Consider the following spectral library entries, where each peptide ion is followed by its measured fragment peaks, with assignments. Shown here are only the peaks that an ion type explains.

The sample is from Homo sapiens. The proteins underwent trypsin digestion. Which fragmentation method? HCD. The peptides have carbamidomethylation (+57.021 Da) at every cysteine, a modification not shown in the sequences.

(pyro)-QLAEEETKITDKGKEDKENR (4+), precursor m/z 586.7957
{173.092, 40.9}(internal-AE-CO) {175.119, 57.8}(y1) {197.128, 100.0}(a2)
{201.087, 53.4}(internal-AE) {225.123, 16.4}(b2) {230.149, 38.8}(internal-TK)
{231.098, 18.3}(internal-ET) {240.134, 21.5}(internal-KE-H2O) {241.082, 28.0}(internal-EE-H2O)
{258.145, 17.9}(internal-KE) {259.092, 29.6}(internal-EE) {268.165, 25.4}(a3)
{289.161, 36.0}(y2) {296.161, 30.5}(b3) {331.167, 20.6}(y5++)
{418.202, 16.0}(y3) {488.245, 26.4}(y8++) {520.947, 17.1}(y13+++)
{546.298, 43.6}(y4) {552.292, 50.2}(y9++) {640.660, 67.1}(y16+++)
{660.331, 83.0}(y11++) {661.325, 28.4}(y5) {683.674, 20.2}(y17+++)
{684.009, 33.4}(y17+++ isotope) {707.351, 48.1}(y18+++) {707.870, 18.4}(y12-H2O++)
{716.871, 70.3}(y12++) {790.367, 29.6}(y6) {831.442, 41.0}(y14++)
{960.478, 18.7}(y16++) {975.484, 21.9}(y8)
Assignment confidence: very strong